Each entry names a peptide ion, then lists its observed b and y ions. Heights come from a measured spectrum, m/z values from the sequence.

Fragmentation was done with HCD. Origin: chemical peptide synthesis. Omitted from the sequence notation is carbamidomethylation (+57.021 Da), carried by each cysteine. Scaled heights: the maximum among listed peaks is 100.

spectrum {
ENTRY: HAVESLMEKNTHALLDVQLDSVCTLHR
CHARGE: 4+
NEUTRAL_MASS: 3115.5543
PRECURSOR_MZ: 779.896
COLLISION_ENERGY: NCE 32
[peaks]
(175.119, 36.7) [y1]
(209.103, 83.3) [b2]
(263.658, 2.2) [y4 2+]
(308.172, 20.0) [b3]
(312.178, 26.7) [y2]
(343.674, 13.3) [y5 2+]
(393.208, 5.6) [y6 2+]
(425.262, 14.4) [y3]
(436.724, 15.6) [y7 2+]
(437.214, 23.3) [b4]
(459.891, 6.7) [b12 3+]
(483.570, 13.3) [b13 3+]
(494.237, 11.1) [y8 2+]
(521.265, 10.0) [b14 3+]
(524.246, 10.0) [b5]
(526.310, 32.2) [y4]
(550.779, 12.2) [y9 2+]
(558.959, 4.4) [b15 3+]
(597.302, 73.3) [b16 3+]
(614.809, 5.6) [y10 2+]
(620.803, 8.9) [b11 2+]
(626.328, 3.3) [y16 3+]
(630.324, 12.2) [b17 3+]
(637.330, 18.9) [b6]
(664.343, 6.7) [y11 2+]
(673.011, 15.6) [b18 3+]
(686.340, 100.0) [y5]
(689.333, 14.4) [b12 2+]
(710.705, 6.7) [b19 3+]
(721.856, 2.2) [y12 2+]
(724.851, 21.1) [b13 2+]
(749.048, 6.7) [b20 3+]
(768.371, 16.7) [b7]
(778.058, 3.3) [b21 3+]
(778.398, 8.9) [y13 2+]
(781.393, 40.0) [b14 2+]
(785.409, 28.9) [y6]
(827.418, 10.0) [y21 3+]
(834.941, 2.2) [y14 2+]
(837.935, 13.3) [b15 2+]
(864.425, 3.3) [b23 3+]
(870.459, 2.2) [y15 2+]
(872.441, 63.3) [y7]
(895.449, 48.9) [b16 2+]
(897.413, 15.6) [b8]
(938.989, 4.4) [y16 2+]
(944.983, 25.6) [b17 2+]
(970.160, 2.2) [y25 3+]
(981.488, 2.2) [b26 3+]
(987.468, 90.0) [y8]
(1009.012, 17.8) [b18 2+]
(1046.534, 2.2) [y18 2+]
(1065.554, 3.3) [b19 2+]
(1100.552, 47.8) [y9]
(1110.581, 2.2) [y19 2+]
(1166.584, 2.2) [b21 2+]
(1228.610, 14.4) [y10]
(1240.599, 4.4) [b11]
(1327.679, 3.3) [y11]
(1442.706, 3.3) [y12]
(1555.790, 2.2) [y13]
}

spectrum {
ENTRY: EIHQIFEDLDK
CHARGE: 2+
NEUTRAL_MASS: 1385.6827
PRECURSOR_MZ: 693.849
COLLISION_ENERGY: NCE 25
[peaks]
(147.113, 8.0) [y1]
(243.134, 2.0) [b2]
(262.140, 9.0) [y2]
(375.224, 10.0) [y3]
(380.193, 21.0) [b3]
(490.251, 12.0) [y4]
(508.251, 12.0) [b4]
(572.785, 100.0) [y9 2+]
(619.293, 5.0) [y5]
(621.336, 11.0) [b5]
(629.327, 13.0) [y10 2+]
(766.362, 21.0) [y6]
(768.404, 3.0) [b6]
(879.446, 22.0) [y7]
(897.446, 3.0) [b7]
(1007.504, 22.0) [y8]
(1012.473, 6.0) [b8]
(1125.557, 3.0) [b9]
(1144.563, 8.0) [y9]
(1240.584, 5.0) [b10]
}

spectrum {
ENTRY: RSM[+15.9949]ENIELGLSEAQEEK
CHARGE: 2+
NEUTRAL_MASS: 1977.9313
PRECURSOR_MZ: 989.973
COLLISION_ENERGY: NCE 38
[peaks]
(147.113, 48.0) [y1]
(276.155, 56.0) [y2]
(405.198, 38.0) [y3]
(495.240, 6.0) [b8 2+]
(495.741, 3.0) [y9 2+]
(520.218, 4.0) [b4]
(523.750, 19.0) [b9 2+]
(533.257, 27.0) [y4]
(604.294, 54.0) [y5]
(634.261, 4.0) [b5]
(733.336, 12.0) [y6]
(747.345, 19.0) [b6]
(820.368, 34.0) [y7]
(876.388, 64.0) [b7]
(989.472, 26.0) [b8]
(990.474, 100.0) [y9]
(1046.494, 53.0) [b9]
(1103.558, 11.0) [y10]
(1159.578, 18.0) [b10]
(1375.652, 14.0) [b12]
}

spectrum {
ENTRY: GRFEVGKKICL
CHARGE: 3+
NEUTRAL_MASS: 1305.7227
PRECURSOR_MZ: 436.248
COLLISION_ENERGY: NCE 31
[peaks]
(132.102, 11.0) [y1]
(214.130, 11.0) [b2]
(245.624, 7.0) [b4 2+]
(292.133, 14.0) [y2]
(295.158, 1.0) [b5 2+]
(359.718, 6.0) [y6 2+]
(361.198, 15.0) [b3]
(387.716, 1.0) [b7 2+]
(405.217, 2.0) [y3]
(409.252, 7.0) [y7 2+]
(451.764, 11.0) [b8 2+]
(490.241, 100.0) [b4]
(508.306, 19.0) [b9 2+]
(533.312, 11.0) [y4]
(588.321, 13.0) [b10 2+]
(589.309, 15.0) [b5]
(646.331, 12.0) [b6]
(661.407, 6.0) [y5]
(718.428, 18.0) [y6]
(774.426, 16.0) [b7]
(902.521, 4.0) [b8]
}

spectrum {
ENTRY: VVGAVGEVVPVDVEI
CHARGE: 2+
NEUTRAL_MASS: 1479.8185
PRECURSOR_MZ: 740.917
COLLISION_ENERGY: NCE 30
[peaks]
(132.102, 12.5) [y1]
(199.144, 9.4) [b2]
(256.166, 12.5) [b3]
(261.145, 20.8) [y2]
(327.203, 38.5) [b4]
(360.213, 4.2) [y3]
(426.271, 26.0) [b5]
(483.293, 4.2) [b6]
(612.335, 56.2) [b7]
(671.361, 45.8) [y6]
(711.404, 100.0) [b8]
(770.429, 5.2) [y7]
(810.472, 91.7) [b9]
(907.525, 3.1) [b10]
(1006.593, 5.2) [b11]
(1121.620, 25.0) [b12]
}

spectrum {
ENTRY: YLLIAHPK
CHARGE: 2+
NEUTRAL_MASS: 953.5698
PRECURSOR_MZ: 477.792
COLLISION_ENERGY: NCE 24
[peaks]
(244.166, 18.0) [y2]
(277.155, 89.0) [b2]
(339.719, 15.0) [y6 2+]
(381.224, 6.0) [y3]
(390.239, 18.0) [b3]
(396.261, 8.0) [y7 2+]
(452.262, 25.0) [y4]
(503.323, 2.0) [b4]
(565.346, 38.0) [y5]
(678.430, 100.0) [y6]
(711.419, 3.0) [b6]
(791.514, 9.0) [y7]
}

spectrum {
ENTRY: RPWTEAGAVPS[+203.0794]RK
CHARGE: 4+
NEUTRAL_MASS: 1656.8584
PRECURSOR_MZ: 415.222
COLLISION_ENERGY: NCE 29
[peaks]
(147.113, 10.0) [y1]
(254.161, 100.0) [b2]
(335.669, 2.0) [b5 2+]
(345.693, 4.0) [y4 2+]
(371.188, 2.0) [b6 2+]
(395.227, 7.0) [y5 2+]
(399.698, 3.0) [b7 2+]
(440.240, 25.0) [b3]
(459.256, 11.0) [y7 2+]
(494.775, 13.0) [y8 2+]
(541.288, 28.0) [b4]
(559.296, 2.0) [y9 2+]
(670.331, 35.0) [b5]
(690.378, 41.0) [y4]
(741.368, 2.0) [b6]
(789.446, 2.0) [y5]
(798.389, 7.0) [b7]
(869.426, 13.0) [b8]
(917.505, 5.0) [y7]
}

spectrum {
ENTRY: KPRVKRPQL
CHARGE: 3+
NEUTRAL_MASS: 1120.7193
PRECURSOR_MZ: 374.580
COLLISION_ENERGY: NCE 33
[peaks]
(357.213, 3.0) [y3]
(448.793, 2.0) [y7 2+]
(481.325, 2.0) [b4]
(497.319, 100.0) [y8 2+]
(513.314, 1.0) [y4]
(641.409, 2.0) [y5]
(740.478, 6.0) [y6]
}

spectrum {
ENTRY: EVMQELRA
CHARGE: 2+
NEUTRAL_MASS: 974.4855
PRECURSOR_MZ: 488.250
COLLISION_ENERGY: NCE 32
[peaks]
(229.118, 16.0) [b2]
(246.156, 13.0) [y2]
(308.674, 2.0) [y5 2+]
(359.240, 30.0) [y3]
(374.195, 9.0) [y6 2+]
(488.283, 67.0) [y4]
(616.341, 71.0) [y5]
(730.344, 6.0) [b6]
(747.382, 100.0) [y6]
(846.450, 3.0) [y7]
}

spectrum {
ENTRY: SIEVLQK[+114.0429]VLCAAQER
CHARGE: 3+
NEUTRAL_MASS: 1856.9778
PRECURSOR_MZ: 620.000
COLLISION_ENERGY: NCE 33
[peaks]
(175.119, 12.0) [y1]
(201.123, 59.0) [b2]
(304.162, 7.0) [y2]
(330.166, 38.0) [b3]
(367.666, 4.0) [y6 2+]
(429.234, 15.0) [b4]
(432.220, 11.0) [y3]
(456.761, 2.0) [b7 2+]
(503.257, 29.0) [y4]
(542.318, 5.0) [b5]
(574.294, 48.0) [y5]
(594.811, 15.0) [y9 2+]
(658.841, 16.0) [y10 2+]
(670.377, 3.0) [b6]
(715.383, 25.0) [y11 2+]
(734.325, 100.0) [y6]
(764.917, 7.0) [y12 2+]
(829.438, 10.0) [y13 2+]
(847.409, 92.0) [y7]
(912.515, 13.0) [b7]
(946.477, 54.0) [y8]
(1188.615, 23.0) [y9]
(1316.674, 6.0) [y10]
}

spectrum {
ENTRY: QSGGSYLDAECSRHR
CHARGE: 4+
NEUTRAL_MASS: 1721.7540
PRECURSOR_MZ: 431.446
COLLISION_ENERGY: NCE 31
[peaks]
(175.119, 18.0) [y1]
(216.098, 2.0) [b2]
(312.178, 5.0) [y2]
(330.141, 2.0) [b4]
(358.174, 7.0) [y5 2+]
(417.173, 6.0) [b5]
(422.696, 9.0) [y6 2+]
(458.214, 45.0) [y7 2+]
(515.728, 100.0) [y8 2+]
(572.270, 21.0) [y9 2+]
(580.236, 8.0) [b6]
(653.802, 1.0) [y10 2+]
}

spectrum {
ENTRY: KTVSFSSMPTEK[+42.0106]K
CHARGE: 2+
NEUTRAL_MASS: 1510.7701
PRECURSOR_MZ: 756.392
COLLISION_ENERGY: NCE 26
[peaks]
(147.113, 18.0) [y1]
(230.150, 10.0) [b2]
(317.218, 65.0) [y2]
(329.218, 14.0) [b3]
(563.319, 13.0) [b5]
(644.361, 100.0) [y5]
(775.402, 14.0) [y6]
(862.434, 19.0) [y7]
(868.423, 42.0) [b8]
(949.466, 73.0) [y8]
(1096.534, 49.0) [y9]
(1183.566, 94.0) [y10]
(1195.566, 14.0) [b11]
(1282.635, 61.0) [y11]
(1365.672, 34.0) [b12]
(1383.682, 58.0) [y12]
}